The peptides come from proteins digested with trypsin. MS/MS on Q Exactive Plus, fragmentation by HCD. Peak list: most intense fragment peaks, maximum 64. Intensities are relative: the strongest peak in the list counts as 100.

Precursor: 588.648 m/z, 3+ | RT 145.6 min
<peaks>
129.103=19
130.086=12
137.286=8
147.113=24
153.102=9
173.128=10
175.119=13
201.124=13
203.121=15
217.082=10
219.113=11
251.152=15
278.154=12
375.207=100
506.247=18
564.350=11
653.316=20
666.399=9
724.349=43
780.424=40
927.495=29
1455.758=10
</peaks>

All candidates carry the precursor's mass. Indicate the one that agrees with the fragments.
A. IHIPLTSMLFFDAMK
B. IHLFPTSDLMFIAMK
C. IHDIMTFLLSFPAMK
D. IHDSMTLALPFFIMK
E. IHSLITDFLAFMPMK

Answer: E

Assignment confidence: 99%
Interpreted peaks: 375.207 [y3], 724.349 [y6], 780.424 [b7], 927.495 [b8], 147.113 [y1], 653.316 [y5], 129.103 [y1-H2O], 506.247 [y4], 251.152 [b2], 201.124 [int(SL)], 130.086 [y1-NH3], 278.154 [y2], 564.350 [b5], 219.113 [int(AF)], 173.128 [int(SL-CO)], 217.082 [int(TD)]